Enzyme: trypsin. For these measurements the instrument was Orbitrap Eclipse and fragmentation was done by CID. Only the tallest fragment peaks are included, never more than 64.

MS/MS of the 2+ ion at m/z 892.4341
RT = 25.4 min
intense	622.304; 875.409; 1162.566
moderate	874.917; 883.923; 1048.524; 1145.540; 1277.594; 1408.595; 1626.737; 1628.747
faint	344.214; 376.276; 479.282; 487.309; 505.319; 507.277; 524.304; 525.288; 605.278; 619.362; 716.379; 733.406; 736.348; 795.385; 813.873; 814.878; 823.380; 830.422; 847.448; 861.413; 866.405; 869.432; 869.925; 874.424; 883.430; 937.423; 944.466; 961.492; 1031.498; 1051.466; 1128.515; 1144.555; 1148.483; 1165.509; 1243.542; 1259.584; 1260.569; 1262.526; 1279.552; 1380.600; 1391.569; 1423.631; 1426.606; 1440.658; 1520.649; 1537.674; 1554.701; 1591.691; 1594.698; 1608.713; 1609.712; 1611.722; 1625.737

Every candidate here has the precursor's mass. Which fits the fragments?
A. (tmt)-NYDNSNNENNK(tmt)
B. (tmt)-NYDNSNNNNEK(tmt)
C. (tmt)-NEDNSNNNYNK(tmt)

Which one? B, (tmt)-NYDNSNNNNEK(tmt).

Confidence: 99%
Fragment assignments:
ion	m/z
b1	344.21
y1	376.28
a2	479.28
y2-H2O	487.31
y2	505.32
b2	507.28
b3-NH3	605.28
y3	619.36
b3	622.30
y4-NH3	716.38
y4	733.41
b4	736.35
a5	795.39
b5	823.38
y5-NH3	830.42
y5	847.45
parent-H2O(2+)	883.43
parent-NH3(2+)	883.92
b6	937.42
y6-NH3	944.47
y6	961.49
y7-NH3	1031.50
y7	1048.52
b7	1051.47
y8-H2O	1144.56
y8-NH3	1145.54
b8-NH3	1148.48
y8	1162.57
b8	1165.51
y9-H2O	1259.58
y9-NH3	1260.57
b9-NH3	1262.53
y9	1277.59
b9	1279.55
a10	1380.60
b10-NH3	1391.57
b10	1408.60
y10-NH3	1423.63
y10	1440.66